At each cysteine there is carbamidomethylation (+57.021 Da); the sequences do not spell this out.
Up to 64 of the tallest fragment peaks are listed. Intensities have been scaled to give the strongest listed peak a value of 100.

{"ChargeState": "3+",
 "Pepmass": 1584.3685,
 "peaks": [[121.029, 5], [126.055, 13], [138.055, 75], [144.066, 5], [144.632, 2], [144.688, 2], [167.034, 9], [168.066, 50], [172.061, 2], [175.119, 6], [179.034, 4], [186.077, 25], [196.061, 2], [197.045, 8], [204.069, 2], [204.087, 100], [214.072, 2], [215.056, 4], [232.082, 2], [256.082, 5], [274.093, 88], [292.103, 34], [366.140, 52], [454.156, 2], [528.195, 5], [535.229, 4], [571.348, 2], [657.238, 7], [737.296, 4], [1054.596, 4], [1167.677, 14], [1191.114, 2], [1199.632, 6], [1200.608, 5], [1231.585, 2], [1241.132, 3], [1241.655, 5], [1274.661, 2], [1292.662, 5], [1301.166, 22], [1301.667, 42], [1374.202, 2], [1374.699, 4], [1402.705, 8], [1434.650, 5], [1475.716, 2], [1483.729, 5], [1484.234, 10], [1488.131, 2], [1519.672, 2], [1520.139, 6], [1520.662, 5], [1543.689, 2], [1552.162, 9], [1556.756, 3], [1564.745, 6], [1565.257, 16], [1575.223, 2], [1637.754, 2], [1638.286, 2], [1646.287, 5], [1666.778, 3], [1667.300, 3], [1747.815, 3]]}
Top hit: KIESINQQLLPLGN(HexNAc4Hex5Fuc1NeuAc2)ISDNMDR picked at isotope +2 [90%]
Matched intensity: 81%
Bond coverage: 6 of 20
Source protein: Laminin subunit alpha-3 (LAMA3, Q16787)
Protein's organism: Homo sapiens
Observed mass: 4750.084 Da (M+2 peak)
Peaks accounted for: oxonium HexNAc fragment = 138.055 | oxonium HexNAc fragment = 144.066 | oxonium HexNAc-2H2O = 168.066 | y1 = 175.119 | oxonium HexNAc-H2O = 186.077 | oxonium HexNAc = 204.087 | oxonium NeuAc-H2O = 274.093 | oxonium NeuAc = 292.103 | oxonium HexHexNAc = 366.140 | oxonium Hex2HexNAc = 528.195 | y4 = 535.229 | b5 = 571.348 | oxonium HexHexNAcNeuAc = 657.238 | y6 = 737.296 | b9 = 1054.596 | b10 = 1167.677 | Y0(2+) = 1199.632 | y11 = 1231.585 | Y1(2+) = 1301.166 | Y1(2+) M+1 = 1301.667 | Y1+Fuc(2+) = 1374.202 | Y1+Fuc(2+) M+1 = 1374.699 | Y2(2+) = 1402.705 | Y2+Fuc(2+) = 1475.716 | Y3(2+) = 1483.729 | Y3(2+) M+1 = 1484.234 | Y4(2+) = 1564.745 | Y4(2+) M+1 = 1565.257

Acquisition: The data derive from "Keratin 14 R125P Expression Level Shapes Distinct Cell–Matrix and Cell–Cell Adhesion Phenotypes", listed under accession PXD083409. The sample originates from Homo sapiens. Proteins were proteolysed with trypsin. Data acquired on Q Exactive HF.